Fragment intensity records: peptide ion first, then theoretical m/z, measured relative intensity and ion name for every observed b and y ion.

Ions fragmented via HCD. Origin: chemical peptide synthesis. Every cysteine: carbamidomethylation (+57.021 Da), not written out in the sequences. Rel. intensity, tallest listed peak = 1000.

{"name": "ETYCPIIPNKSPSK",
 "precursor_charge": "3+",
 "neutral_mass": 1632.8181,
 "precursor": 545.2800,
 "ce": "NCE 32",
 "x": [1080.641, 983.588, 870.504, 764.328, 757.420, 702.371, 660.367, 620.840, 554.192, 546.325, 540.824, 492.298, 435.756, 418.230, 379.214, 331.198, 234.145, 231.098, 147.113],
 "rel": [120, 50, 200, 30, 1000, 30, 60, 170, 30, 40, 490, 10, 90, 80, 230, 110, 10, 30, 60],
 "annotation": ["y10", "y9", "y8", "b6", "y7", "y12++", "y6", "y11++", "b4", "y5", "y10++", "y9++", "y8++", "y4", "y7++", "y3", "y2", "b2", "y1"]}

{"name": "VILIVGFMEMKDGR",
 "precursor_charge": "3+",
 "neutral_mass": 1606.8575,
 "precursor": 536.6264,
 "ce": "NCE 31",
 "x": [1169.544, 1070.476, 1013.454, 866.386, 735.345, 698.360, 641.818, 606.303, 585.276, 535.742, 507.231, 475.262, 439.328, 433.697, 347.167, 326.244, 232.140, 213.160, 175.119],
 "rel": [290, 410, 90, 260, 250, 660, 450, 190, 1000, 620, 130, 80, 20, 110, 70, 230, 410, 720, 70],
 "annotation": ["y10", "y9", "y8", "y7", "y6", "y12++", "y11++", "y5", "y10++", "y9++", "y8++", "y4", "b4", "y7++", "y3", "b3", "y2", "b2", "y1"]}

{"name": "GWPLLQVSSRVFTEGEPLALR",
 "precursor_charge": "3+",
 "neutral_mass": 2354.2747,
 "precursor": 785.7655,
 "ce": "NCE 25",
 "x": [1223.690, 1132.600, 1056.594, 1008.068, 985.531, 951.526, 894.984, 884.484, 881.488, 830.954, 794.456, 781.420, 755.441, 737.904, 736.406, 698.420, 695.388, 694.388, 612.348, 569.377, 567.329, 562.814, 454.245, 341.161, 285.192, 244.108, 175.119],
 "rel": [42, 104, 1000, 188, 208, 417, 583, 104, 42, 229, 62, 333, 250, 83, 42, 42, 42, 42, 42, 229, 104, 83, 42, 62, 42, 250, 42],
 "annotation": ["b11", "y10", "y19++", "y18++", "y9", "y17++", "y16++", "y8", "b8", "y15++", "b7", "y14++", "y7", "y13++", "b13++", "y6", "b6", "y12++", "b11++", "y5", "b5", "b10++", "b4", "b3", "y5++", "b2", "y1"]}

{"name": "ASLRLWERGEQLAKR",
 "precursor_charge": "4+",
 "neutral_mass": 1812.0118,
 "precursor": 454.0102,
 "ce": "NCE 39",
 "x": [1069.590, 856.468, 801.458, 744.436, 727.425, 720.391, 693.386, 663.849, 636.844, 615.394, 599.820, 581.332, 552.322, 546.974, 543.804, 541.346, 535.299, 514.627, 506.788, 487.335, 479.283, 428.262, 401.233, 374.251, 308.200, 303.214, 244.171, 214.634, 187.629, 175.119, 159.076],
 "rel": [10, 30, 80, 20, 40, 60, 170, 360, 180, 60, 550, 1000, 290, 110, 80, 30, 110, 50, 100, 240, 100, 90, 10, 850, 10, 360, 30, 20, 60, 990, 150],
 "annotation": ["b9", "b7", "y7", "y6", "b6", "b12++", "y11++", "b11++", "y10++", "y5", "b10++", "y14+++", "y13+++", "b14+++", "y9++", "b5", "b9++", "y12+++", "b8++", "y4", "y8++", "b4", "y7++", "y3", "y5++", "y2", "y4++", "b4++", "y3++", "y1", "b2"]}

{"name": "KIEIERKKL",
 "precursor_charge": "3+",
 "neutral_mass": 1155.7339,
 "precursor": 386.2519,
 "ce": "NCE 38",
 "x": [915.562, 897.552, 786.520, 769.457, 673.436, 613.356, 544.393, 514.827, 458.285, 449.279, 393.763, 388.292, 371.229, 337.221, 272.700, 260.197, 242.186, 132.102],
 "rel": [1000, 271, 814, 243, 771, 29, 214, 43, 143, 200, 86, 71, 29, 57, 14, 143, 43, 229],
 "annotation": ["y7", "b7", "y6", "b6", "y5", "b5", "y4", "y8++", "y7++", "b7++", "y6++", "y3", "b3", "y5++", "y4++", "y2", "b2", "y1"]}

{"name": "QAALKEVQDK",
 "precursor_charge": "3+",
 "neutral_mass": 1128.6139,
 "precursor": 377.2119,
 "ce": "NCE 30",
 "x": [859.488, 746.404, 618.309, 501.285, 492.261, 489.267, 465.766, 430.248, 390.198, 373.706, 271.140, 262.140, 245.137, 200.103, 147.113],
 "rel": [50, 490, 1000, 120, 80, 610, 270, 350, 350, 490, 50, 620, 20, 50, 440],
 "annotation": ["y7", "y6", "y5", "y9++", "b9++", "y4", "y8++", "y7++", "y3", "y6++", "b3", "y2", "y4++", "b2", "y1"]}